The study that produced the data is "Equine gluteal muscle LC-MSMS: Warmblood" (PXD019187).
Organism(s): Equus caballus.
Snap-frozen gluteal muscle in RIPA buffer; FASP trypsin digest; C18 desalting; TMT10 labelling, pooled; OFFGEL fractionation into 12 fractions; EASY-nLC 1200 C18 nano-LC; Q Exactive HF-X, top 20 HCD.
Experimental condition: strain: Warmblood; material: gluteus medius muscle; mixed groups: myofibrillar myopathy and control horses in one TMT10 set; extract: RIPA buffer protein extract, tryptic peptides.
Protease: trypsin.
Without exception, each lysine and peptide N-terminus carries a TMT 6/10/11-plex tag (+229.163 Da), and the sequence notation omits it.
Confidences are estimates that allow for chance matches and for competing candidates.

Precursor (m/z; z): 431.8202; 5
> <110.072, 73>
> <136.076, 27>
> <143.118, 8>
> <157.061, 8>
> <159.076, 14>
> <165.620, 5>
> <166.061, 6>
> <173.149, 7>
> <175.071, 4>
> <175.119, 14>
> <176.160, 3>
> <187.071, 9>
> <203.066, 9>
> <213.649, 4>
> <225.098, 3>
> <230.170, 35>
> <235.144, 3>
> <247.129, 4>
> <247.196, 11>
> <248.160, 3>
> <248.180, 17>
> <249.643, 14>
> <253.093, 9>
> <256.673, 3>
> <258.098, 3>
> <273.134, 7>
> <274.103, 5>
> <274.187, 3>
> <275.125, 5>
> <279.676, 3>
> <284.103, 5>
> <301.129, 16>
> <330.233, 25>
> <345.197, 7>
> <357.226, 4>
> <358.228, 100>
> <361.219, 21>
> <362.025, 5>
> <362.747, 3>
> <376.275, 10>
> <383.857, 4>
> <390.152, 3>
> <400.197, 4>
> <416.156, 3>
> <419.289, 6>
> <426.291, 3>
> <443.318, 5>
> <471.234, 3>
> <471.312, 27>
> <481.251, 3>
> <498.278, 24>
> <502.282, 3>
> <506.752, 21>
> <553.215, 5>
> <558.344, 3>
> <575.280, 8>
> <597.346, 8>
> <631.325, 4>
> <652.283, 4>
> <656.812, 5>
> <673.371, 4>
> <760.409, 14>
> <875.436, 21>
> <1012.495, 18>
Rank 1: QLSDAVYHHDYVHSVR
Reliability: very high
Chemical formula: C93[13C]4H144N27[15N]O28
Calculated mass: 2154.0809 Da
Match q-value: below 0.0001
From protein: Nebulin (NEB, F6U1P4)
Measured neutral mass: 2154.065 Da
Residues the ladder does not order: none
Identified fragments:
- y1, 175.119
- y2, 274.187
- y3, 361.219
- y4, 498.278
- y4++, 249.643
- y5, 597.346
- y6, 760.409
- y7, 875.436
- y8, 1012.495
- y8++, 506.752
- y9++, 575.280
- y9+++, 383.857
- y10++, 656.812
- y11+++, 471.234
- b1, 358.228
- b2, 471.312
- b3, 558.344
- b4, 673.371
- y4-NH3, 481.251
- a1, 330.233
- a2, 443.318
- int DA-CO, 159.076
- int SD-CO, 175.071
- int DA, 187.071
- int SD, 203.066
- int HS, 225.098
- int HH-CO, 247.129
- int HD, 253.093
- int YH-CO, 273.134
- int SDA, 274.103
- int HH, 275.125
- int YH, 301.129
- int HHD, 390.152
- int VYH, 400.197
- int HDY, 416.156
- int YHHD, 553.215
- imm H, 110.072
- imm Y, 136.076
- intact tag, 230.170